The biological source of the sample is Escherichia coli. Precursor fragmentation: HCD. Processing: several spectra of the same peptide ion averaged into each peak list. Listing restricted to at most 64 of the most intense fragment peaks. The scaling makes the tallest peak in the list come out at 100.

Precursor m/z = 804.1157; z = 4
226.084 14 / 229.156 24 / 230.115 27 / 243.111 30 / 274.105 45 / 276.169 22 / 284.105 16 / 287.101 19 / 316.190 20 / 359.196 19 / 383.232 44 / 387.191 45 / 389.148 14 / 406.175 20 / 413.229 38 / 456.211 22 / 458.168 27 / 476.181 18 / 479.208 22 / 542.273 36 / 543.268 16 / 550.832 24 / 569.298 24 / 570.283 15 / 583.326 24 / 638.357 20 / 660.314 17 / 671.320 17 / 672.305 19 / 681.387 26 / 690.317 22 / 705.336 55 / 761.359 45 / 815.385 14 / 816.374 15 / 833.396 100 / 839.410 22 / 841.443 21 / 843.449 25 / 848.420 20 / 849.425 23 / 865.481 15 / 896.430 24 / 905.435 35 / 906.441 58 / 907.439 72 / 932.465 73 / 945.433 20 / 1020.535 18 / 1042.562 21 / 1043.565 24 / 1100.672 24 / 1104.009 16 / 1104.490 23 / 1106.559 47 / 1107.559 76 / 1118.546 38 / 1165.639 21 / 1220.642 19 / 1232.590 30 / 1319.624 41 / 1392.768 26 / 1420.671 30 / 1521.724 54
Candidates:
1. QNYSLTWNGGWDNGVTTSNWVQYEHTR, 0.99
Modifications: none
Molecular formula: C142H197N41O46
Cleavages seen: 16 of 26
Stretches of unproven order: Q1-N2, S4-N8, G9-D12, G14-V15, T26-R27
Annotated peaks:
226.084 14 b2-NH3 / 229.156 24 ? / 230.115 27 ? / 243.111 30 b2 / 274.105 45 ? / 276.169 22 y2 / 284.105 16 ? / 287.101 19 int DNG / 316.190 20 ? / 359.196 19 int GVTT / 383.232 44 ? / 387.191 45 ? / 389.148 14 b3-NH3 / 406.175 20 b3 / 413.229 38 y3 / 456.211 22 ? / 458.168 27 ? / 476.181 18 b4-NH3 / 479.208 22 ? / 542.273 36 y4 / 543.268 16 y4 13C / 550.832 24 ? / 569.298 24 ? / 570.283 15 ? / 583.326 24 ? / 638.357 20 ? / 660.314 17 y10²⁺ / 671.320 17 ? / 672.305 19 ? / 681.387 26 ? / 690.317 22 b6-NH3 / 705.336 55 y5 / 761.359 45 y12²⁺ / 815.385 14 y6-H2O / 816.374 15 y6-NH3 / 833.396 100 y6 / 839.410 22 y14²⁺ / 841.443 21 ? / 843.449 25 ? / 848.420 20 ? / 849.425 23 ? / 865.481 15 ? / 896.430 24 y15²⁺ / 905.435 35 ? / 906.441 58 ? / 907.439 72 ? / 932.465 73 y7 / 945.433 20 y16-NH3²⁺ / 1020.535 18 ? / 1042.562 21 ? / 1043.565 24 ? / 1100.672 24 ? / 1104.009 16 y19²⁺ / 1104.490 23 b10-NH3 / 1106.559 47 ? / 1107.559 76 ? / 1118.546 38 y8 / 1165.639 21 ? / 1220.642 19 ? / 1232.590 30 y9 / 1319.624 41 y10 / 1392.768 26 ? / 1420.671 30 y11 / 1521.724 54 y12